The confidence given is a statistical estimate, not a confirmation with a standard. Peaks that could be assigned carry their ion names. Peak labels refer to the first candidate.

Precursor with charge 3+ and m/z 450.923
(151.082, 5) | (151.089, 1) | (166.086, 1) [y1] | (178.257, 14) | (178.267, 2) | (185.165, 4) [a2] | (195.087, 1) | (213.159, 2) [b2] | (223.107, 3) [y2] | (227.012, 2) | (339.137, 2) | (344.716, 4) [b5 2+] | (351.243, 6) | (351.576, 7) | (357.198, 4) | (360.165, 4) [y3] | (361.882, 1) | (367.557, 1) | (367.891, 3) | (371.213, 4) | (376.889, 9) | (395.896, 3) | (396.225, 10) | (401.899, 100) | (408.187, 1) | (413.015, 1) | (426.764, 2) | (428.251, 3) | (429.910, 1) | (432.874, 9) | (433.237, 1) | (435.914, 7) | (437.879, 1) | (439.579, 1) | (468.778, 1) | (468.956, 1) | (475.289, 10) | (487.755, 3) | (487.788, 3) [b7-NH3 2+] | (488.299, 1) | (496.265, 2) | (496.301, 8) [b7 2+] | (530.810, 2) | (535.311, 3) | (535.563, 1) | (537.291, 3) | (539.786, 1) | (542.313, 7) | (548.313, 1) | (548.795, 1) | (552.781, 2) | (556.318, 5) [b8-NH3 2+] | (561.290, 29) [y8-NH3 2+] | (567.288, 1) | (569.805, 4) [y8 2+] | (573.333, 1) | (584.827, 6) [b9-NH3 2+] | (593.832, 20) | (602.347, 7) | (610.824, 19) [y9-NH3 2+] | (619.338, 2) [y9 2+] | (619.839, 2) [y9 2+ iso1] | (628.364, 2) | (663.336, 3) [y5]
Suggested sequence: IVYRRFRHGF (0.99)
Modifications: none; Matched intensity: 27%; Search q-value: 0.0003; Observed mass: 1349.747 Da; Residues whose order the peaks leave open: Y3-R5, F6-R7

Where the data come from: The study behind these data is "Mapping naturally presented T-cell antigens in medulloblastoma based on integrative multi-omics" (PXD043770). Organism of origin: Homo sapiens. Recorded for this sample: material: brain tumor tissue; clinical group: medulloblastoma; extract: HLA class I immunoprecipitation (W6/32). Undigested sample; no protease applied. Recorded with CID fragmentation (instrument: Orbitrap Fusion Lumos).